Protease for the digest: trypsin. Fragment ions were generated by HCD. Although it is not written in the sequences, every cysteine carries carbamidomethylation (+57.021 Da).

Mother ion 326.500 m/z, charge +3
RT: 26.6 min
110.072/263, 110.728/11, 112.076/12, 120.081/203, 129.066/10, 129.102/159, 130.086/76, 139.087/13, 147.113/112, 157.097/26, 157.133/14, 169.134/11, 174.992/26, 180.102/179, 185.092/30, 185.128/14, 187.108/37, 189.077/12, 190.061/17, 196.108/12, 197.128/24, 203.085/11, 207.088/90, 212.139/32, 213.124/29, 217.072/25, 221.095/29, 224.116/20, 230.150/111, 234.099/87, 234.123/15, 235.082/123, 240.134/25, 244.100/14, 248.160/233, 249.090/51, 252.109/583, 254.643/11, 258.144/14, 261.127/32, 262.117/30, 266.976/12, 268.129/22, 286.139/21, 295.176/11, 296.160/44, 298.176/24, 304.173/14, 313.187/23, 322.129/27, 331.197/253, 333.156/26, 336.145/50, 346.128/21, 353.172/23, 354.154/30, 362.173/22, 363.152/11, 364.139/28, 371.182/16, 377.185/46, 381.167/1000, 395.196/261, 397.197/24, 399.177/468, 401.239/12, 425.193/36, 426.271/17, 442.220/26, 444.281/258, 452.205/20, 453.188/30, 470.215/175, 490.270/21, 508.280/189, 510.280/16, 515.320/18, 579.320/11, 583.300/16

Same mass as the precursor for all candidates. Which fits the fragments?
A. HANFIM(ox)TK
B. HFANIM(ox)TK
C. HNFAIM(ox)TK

C, HNFAIM(ox)TK. Tally of matched b and y ions: 7 for A, 7 for B and 10 for C.

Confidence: firm, 99%
Fragment assignments: b3-H2O at 381.167, b2 at 252.109, b3 at 399.177, H immonium at 110.072, y3 at 395.196, y4-CH4SO at 444.281, y3-CH4SO at 331.197, y2 at 248.160, F immonium at 120.081, y4 at 508.280, b4 at 470.215, y1-H2O at 129.102, b2-NH3 at 235.082, y1 at 147.113, y2-H2O at 230.150, b2-H2O at 234.099, y1-NH3 at 130.086, int M(ox)T at 249.090, y3-H2O at 377.185, int IM(ox) at 261.127, int NF at 262.117, b4-NH3 at 453.188, int M(ox)T-CO at 221.095, int NFA at 333.156, a4 at 442.220, int IM(ox)T at 362.173, y4-H2O at 490.270, a2 at 224.116, b4-H2O at 452.205, y5-CH4SO at 515.320, a3 at 371.182, b5 at 583.300, int NF-CO at 234.123, int AI at 185.128, int AI-CO at 157.133, y4++ at 254.643, y5 at 579.320